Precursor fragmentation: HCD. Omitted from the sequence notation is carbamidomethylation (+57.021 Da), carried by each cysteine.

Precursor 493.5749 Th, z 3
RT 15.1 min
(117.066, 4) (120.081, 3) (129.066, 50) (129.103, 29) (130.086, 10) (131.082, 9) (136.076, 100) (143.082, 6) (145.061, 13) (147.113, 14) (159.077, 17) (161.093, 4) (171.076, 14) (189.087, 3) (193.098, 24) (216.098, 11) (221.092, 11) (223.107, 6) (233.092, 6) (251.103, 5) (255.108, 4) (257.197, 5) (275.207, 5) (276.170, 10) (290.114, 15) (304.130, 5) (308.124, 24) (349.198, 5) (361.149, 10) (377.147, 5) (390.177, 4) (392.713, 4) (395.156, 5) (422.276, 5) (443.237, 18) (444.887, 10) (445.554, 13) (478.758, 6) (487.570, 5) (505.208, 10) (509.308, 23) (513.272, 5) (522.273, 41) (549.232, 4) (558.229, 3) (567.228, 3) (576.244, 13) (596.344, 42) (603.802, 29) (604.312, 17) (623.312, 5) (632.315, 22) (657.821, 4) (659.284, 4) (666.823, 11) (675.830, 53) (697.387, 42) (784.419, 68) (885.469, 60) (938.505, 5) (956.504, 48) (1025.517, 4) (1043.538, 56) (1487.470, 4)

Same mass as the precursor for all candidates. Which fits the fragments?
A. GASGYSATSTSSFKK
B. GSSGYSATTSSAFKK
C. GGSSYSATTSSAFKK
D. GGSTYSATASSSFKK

Candidate A, GASGYSATSTSSFKK. Match counts for b and y ions: 20 for A, 4 for B, 3 for C and 5 for D.

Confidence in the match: 0.99
Peak identities: 147.113 = y1, 275.207 = y2, 422.276 = y3, 509.308 = y4, 596.344 = y5, 697.387 = y6, 349.198 = y6++, 784.419 = y7, 392.713 = y7++, 885.469 = y8, 443.237 = y8++, 956.504 = y9, 478.758 = y9++, 1043.538 = y10, 522.273 = y10++, 603.802 = y11++, 632.315 = y12++, 675.830 = y13++, 129.066 = b2, 216.098 = b3, 129.103 = y1-H2O, 130.086 = y1-NH3, 257.197 = y2-H2O, 513.272 = y10-H2O++, 623.312 = y12-H2O++, 666.823 = y13-H2O++, 255.108 = b4-H2O, 505.208 = b6-H2O, 576.244 = b7-H2O, 487.570 = parent-H2O+++, 117.066 = int(SG-CO), 131.082 = int(AS-CO), 145.061 = int(SG), 159.077 = int(AS), 161.093 = int(TS-CO), 171.076 = int(TS-H2O), 189.087 = int(TS), 193.098 = int(GY-CO), 221.092 = int(GY), 223.107 = int(YS-CO), 233.092 = int(YS-H2O), 251.103 = int(YS), 276.170 = int(FK), 290.114 = int(SGY-H2O), 308.124 = int(SGY), 395.156 = int(SGYS), 120.081 = immonium F, 136.076 = immonium Y